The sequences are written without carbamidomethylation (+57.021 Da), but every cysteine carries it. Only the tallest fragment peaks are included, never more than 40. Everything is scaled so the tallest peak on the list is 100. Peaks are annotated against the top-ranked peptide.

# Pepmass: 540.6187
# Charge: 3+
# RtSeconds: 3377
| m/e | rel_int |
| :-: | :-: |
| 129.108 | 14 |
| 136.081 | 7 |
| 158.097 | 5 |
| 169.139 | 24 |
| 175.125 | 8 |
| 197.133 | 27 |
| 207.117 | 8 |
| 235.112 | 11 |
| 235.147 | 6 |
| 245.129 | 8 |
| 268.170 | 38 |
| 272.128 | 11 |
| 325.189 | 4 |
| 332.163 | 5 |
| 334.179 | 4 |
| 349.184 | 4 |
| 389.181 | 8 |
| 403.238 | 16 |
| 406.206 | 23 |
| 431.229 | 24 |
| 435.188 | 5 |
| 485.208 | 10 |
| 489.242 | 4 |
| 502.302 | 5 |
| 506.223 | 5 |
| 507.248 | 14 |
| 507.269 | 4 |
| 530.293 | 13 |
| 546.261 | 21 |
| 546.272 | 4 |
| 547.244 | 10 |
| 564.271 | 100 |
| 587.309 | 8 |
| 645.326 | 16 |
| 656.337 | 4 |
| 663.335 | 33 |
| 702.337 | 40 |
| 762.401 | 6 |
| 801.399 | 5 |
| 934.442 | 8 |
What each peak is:
- y1 +R, 175.125
- y3 +SS, 349.184
- y4 +G, 406.206
- y5 +T, 507.248
- y6 +G, 564.271
- y7 +V, 663.335
- y7 2+, 332.163
- y8 +V, 762.401
- y10 +GD, 934.442
- b6, 587.309
- y1-NH3, 158.097
- y2-NH3, 245.129
- y4-NH3, 389.181
- y5-H2O, 489.242
- y6-H2O, 546.261
- y6-NH3, 547.244
- y7-H2O, 645.326
- VAY internal, 334.179
- PVAY internal, 431.229
- YVGD internal, 435.188
- PVAYV internal, 530.293
Candidate: GVPVAYVGDVVGTGSSR - 99%
Mods: none; Formula: C70H114N20O24; Theoretical neutral mass: 1618.8315 Da; Precursor error: +1.7 ppm; Share of listed intensity explained: 57%; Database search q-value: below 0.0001; Protein: Aconitate hydratase B (acnB, P56418); Residues: 223-239; Taxon: Helicobacter pylori; Residues whose order the peaks leave open: G1-Y6, G8-D9

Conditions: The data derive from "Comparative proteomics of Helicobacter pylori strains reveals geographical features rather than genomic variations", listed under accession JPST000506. Recorded for this sample: organism: Helicobacter pylori. The proteins underwent trypsin digestion.